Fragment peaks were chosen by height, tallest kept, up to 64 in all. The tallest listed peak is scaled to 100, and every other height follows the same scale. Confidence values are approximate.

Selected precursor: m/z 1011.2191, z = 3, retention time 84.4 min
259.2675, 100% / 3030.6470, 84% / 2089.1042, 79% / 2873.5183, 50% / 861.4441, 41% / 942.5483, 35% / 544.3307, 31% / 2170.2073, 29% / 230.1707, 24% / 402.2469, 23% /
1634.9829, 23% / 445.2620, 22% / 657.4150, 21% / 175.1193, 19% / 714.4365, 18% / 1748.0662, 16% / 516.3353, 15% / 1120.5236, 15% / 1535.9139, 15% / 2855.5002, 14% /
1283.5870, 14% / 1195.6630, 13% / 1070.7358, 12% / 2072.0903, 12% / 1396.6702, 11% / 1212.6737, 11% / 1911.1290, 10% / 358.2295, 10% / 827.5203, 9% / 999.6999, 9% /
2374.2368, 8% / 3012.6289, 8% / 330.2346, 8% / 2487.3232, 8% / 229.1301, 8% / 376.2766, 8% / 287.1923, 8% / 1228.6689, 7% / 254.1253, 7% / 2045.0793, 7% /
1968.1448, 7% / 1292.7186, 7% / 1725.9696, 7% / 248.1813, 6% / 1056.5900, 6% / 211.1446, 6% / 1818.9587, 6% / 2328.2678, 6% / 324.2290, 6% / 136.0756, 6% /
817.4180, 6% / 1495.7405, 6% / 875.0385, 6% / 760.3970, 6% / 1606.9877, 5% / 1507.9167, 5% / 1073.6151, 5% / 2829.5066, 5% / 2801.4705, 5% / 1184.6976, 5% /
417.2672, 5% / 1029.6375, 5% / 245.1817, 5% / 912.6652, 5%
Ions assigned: 136.0756 = immonium Y, 175.1193 = y1, 211.1446 = internal-PL, 229.1301 = y2-NH3, 230.1707 = cleaved tag, 287.1923 = b1, 324.2290 = internal-PLL, 330.2346 = a2, 358.2295 = b2, 402.2469 = y4, 417.2672 = a3, 445.2620 = b3, 516.3353 = a4, 544.3307 = b4, 657.4150 = b5, 714.4365 = b6, 760.3970 = y8, 827.5203 = b7, 861.4441 = y9, 942.5483 = b8, 1056.5900 = b9, 1120.5236 = y12, 1195.6630 = b10-NH3, 1283.5870 = y13, 1292.7186 = b11-NH3, 1396.6702 = y14, 1495.7405 = y15, 1507.9167 = a13, 1535.9139 = b13, 1606.9877 = a14, 1634.9829 = b14, 1748.0662 = b15, 1818.9587 = y18, 1911.1290 = b16, 1968.1448 = b17, 2072.0903 = y20-NH3, 2089.1042 = y20, 2170.2073 = b19, 2328.2678 = b21, 2374.2368 = y23, 2487.3232 = y24, 3030.6470 = precursor
Candidate sequences: {"[TMT6plex]-GASVIGLN[Deamidated]NRPLLVLYGSDTGTAEGVAR with an M+1 precursor": "90%"}
PTMs: a TMT 6/10/11-plex tag on the N-terminus and deamidation on N8
Share of listed intensity explained: 71%
Bonds covered: 20 of 27
Source protein: Bifunctional cytochrome P450/NADPH--P450 reductase 1 (cypD, O08394)
Location: 482-509
Organism: Bacillus subtilis
Observed mass: 3030.635 Da (M+1 peak)
Order taken from the database: P11-L13, S18-D19, T22-E24, G25-A27

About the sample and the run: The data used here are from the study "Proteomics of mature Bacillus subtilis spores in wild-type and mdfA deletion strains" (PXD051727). The material is from Bacillus subtilis PY79. Sample conditions: strain: PY79; material: mature spores; extract: high pH reversed-phase peptide fraction; fraction: 5. Proteins were subjected to digestion with trypsin. The experiment used Orbitrap Fusion as its mass spectrometer.